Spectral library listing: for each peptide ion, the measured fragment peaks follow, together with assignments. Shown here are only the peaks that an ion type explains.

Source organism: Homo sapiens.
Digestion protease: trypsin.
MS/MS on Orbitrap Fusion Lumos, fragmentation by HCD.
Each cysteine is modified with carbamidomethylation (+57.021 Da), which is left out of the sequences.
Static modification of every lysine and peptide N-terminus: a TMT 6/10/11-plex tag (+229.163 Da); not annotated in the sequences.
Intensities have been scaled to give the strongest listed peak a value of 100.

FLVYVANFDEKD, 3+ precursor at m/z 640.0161
120.08 54 immonium F
136.08 56 immonium Y
230.17 60 tag ion
377.24 6 b1
462.33 4 a2
487.31 14 int EK
490.32 27 b2
491.31 28 y2
589.39 88 b3
602.34 19 y3-H2O
620.35 30 y3
735.37 45 y4
752.45 100 b4
851.52 33 b5
882.45 15 y5
922.56 15 b6
979.46 6 y6-NH3
996.48 13 y6
1036.62 8 b7
1050.49 9 y7-NH3
1067.52 10 y7
Conf.: 99%